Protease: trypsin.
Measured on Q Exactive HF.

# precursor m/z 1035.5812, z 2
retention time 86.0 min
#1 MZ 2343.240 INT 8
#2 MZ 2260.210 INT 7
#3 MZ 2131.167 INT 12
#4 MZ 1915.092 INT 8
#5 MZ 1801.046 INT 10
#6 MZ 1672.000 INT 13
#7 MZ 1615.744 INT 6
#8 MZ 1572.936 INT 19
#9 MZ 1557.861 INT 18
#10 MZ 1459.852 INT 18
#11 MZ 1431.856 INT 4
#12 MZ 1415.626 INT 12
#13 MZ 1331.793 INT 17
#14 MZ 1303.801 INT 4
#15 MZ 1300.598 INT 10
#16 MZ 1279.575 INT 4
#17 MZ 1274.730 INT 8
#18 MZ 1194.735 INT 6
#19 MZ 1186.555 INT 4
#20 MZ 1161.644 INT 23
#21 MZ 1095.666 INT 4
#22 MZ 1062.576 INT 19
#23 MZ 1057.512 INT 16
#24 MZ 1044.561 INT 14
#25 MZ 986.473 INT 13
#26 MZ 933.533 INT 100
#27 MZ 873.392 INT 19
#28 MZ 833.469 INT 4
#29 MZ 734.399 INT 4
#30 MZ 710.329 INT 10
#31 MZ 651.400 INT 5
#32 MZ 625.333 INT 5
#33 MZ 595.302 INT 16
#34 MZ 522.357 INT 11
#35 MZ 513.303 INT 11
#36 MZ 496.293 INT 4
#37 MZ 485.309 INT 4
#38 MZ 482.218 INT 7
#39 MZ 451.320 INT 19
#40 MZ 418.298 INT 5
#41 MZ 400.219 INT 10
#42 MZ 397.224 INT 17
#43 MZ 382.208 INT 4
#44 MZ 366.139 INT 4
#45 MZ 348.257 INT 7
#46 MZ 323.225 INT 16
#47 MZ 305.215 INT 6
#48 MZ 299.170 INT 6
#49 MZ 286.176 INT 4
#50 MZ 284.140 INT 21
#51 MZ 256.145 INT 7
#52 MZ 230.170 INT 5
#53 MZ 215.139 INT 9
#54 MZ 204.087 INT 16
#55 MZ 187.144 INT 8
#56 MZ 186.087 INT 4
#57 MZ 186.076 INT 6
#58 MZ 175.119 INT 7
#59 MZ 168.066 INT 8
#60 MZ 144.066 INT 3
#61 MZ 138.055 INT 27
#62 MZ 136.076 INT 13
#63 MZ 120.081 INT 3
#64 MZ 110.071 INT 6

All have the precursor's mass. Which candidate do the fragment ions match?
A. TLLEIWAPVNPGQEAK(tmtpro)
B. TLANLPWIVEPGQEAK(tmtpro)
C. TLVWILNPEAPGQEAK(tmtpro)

(B)
Matched ions (b and y): 5 for A, 12 for B and 5 for C.

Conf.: 99%
Assigned peaks:
m/z 451.320: y1
m/z 522.357: y2
m/z 651.400: y3
m/z 933.533: y6
m/z 1062.576: y7
m/z 1161.644: y8
m/z 1274.730: y9
m/z 1557.861: y11
m/z 215.139: b2
m/z 286.176: b3
m/z 400.219: b4
m/z 513.303: b5
m/z 1044.561: y7-18
m/z 382.208: b4-18
m/z 187.144: a2
m/z 485.309: a5
m/z 299.170: internal-LAN
m/z 397.224: internal-LPW
m/z 496.293: internal-PWIV
m/z 625.333: internal-PWIVE
m/z 305.215: intact tag